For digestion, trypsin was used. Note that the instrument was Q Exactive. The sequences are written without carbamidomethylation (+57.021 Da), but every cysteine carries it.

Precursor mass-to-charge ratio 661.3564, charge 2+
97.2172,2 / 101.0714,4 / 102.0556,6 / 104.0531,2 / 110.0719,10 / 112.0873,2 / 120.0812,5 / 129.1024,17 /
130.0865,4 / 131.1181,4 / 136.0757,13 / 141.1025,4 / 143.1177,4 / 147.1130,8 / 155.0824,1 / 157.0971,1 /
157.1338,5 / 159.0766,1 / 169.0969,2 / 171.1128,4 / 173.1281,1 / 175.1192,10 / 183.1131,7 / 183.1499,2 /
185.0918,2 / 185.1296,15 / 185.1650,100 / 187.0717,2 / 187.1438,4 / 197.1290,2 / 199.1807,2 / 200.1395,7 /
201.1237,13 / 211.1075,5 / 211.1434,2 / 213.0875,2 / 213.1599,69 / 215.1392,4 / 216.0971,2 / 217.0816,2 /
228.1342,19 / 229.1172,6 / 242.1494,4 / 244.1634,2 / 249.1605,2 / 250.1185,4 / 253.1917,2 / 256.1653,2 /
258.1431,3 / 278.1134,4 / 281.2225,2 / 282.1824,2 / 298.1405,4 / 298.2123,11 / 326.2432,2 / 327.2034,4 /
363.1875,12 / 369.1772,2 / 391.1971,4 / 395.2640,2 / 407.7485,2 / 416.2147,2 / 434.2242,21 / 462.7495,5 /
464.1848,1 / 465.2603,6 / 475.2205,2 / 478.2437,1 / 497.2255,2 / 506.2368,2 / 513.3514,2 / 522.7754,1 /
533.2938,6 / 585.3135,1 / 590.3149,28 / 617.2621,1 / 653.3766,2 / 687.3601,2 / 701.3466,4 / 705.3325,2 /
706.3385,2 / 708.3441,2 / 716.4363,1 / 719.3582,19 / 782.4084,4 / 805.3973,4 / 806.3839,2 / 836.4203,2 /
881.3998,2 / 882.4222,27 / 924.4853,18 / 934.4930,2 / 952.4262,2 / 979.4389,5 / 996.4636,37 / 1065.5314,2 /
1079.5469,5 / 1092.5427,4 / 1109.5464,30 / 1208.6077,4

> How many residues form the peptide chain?
Residue count: 12.

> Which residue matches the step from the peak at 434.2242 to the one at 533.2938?
The gap amounts to 99.0696; the matching residue is valine (V) at residue mass 99.0684.

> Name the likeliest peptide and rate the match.
LVINYEGVASEK
Chance of being right: 99%

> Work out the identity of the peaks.
immonium E 102.06 | y1-H2O 129.10 | y1-NH3 130.09 | immonium Y 136.08 | internal VA-CO 143.12 | y1 147.11 | internal GV 157.10 | internal AS 159.08 | internal VA 171.11 | a2 185.17 | internal EG 187.07 | internal IN-CO 200.14 | b2 213.16 | internal SE 217.08 | internal IN 228.13 | internal NY-CO 250.12 | y2-H2O 258.14 | internal NY 278.11 | b3 326.24 | internal VIN 327.20 | y3 363.19 | internal INY 391.20 | y4-H2O 416.21 | y4 434.22 | y5 533.29 | y6 590.31 | y7-H2O 701.35 | y7 719.36 | y8 882.42 | y9-NH3 979.44 | y9 996.46 | y10 1109.55 | y11 1208.61